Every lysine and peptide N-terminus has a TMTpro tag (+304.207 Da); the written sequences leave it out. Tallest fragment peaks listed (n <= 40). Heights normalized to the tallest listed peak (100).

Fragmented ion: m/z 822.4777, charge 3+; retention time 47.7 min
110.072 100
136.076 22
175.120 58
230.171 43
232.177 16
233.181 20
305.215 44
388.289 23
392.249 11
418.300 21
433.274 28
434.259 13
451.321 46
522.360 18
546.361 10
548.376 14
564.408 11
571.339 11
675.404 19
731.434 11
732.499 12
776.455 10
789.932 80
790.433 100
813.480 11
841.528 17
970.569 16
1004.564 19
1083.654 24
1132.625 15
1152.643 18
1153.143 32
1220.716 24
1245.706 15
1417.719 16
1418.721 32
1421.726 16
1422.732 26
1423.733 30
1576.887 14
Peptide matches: {"QLETIDQLHLEYAKR": "99%"}
Elemental formula: C98[13C]14H183N25[15N]4O32
Theoretical neutral mass: 2464.3935 Da
Share of listed intensity explained: 42%
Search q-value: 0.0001
Protein: Alpha-actinin-4 (Actn4, P57780)
Protein positions: 523-537
Annotated peaks: y(1) at 175.120; y(4) at 841.528; y(5) at 970.569; y(6) at 1083.654; y(7) at 1220.716; y(9)++ at 731.434; y(10) at 1576.887; b(1) at 433.274; b(2) at 546.361; b(3) at 675.404; b(4) at 776.455; b(6) at 1004.564; b(7) at 1132.625; b(8) at 1245.706; immonium H at 110.072; immonium Y at 136.076; intact tag at 305.215

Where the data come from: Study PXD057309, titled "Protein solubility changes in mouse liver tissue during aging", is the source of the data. Taxon: Mus musculus. The sample: run type: fraction series; material: liver; fraction: 48. Protease: trypsin. For these measurements the instrument was Orbitrap Exploris 480 and fragmentation was done by HCD.